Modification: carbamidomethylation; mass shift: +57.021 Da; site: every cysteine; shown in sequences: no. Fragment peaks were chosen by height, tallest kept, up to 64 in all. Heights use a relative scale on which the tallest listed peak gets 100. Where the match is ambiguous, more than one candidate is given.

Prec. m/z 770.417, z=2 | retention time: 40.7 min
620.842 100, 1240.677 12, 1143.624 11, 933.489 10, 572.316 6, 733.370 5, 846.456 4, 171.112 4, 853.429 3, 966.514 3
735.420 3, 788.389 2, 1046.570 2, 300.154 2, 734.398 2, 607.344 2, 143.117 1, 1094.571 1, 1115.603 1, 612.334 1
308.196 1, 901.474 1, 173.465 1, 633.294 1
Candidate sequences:
1. VAEPPISLSEEIQK | secure
Modifications: none
Molecular formula: C68H114N16O24
Calculated mass: 1538.8192 Da
Cleavages seen: 7 of 13
Neutral mass: 1538.819 Da
Stretches of unproven order: V1-A2, S9-K14
Fragment annotation: 733.37 (y6), 846.46 (y7), 933.49 (y8), 1046.57 (y9), 1143.62 (y10), 572.32 (y10++), 1240.68 (y11), 620.84 (y11++), 171.11 (b2), 300.15 (b3), 607.34 (b6), 612.33 (y11-NH3++), 143.12 (a2), 308.20 (PPI internal)

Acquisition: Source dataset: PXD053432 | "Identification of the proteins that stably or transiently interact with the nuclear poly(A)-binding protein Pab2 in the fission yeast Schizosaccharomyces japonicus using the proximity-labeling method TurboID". Sample organism: Schizosaccharomyces japonicus. Proteins were subjected to digestion with trypsin. Precursors were fragmented using HCD; instrument: Orbitrap Fusion.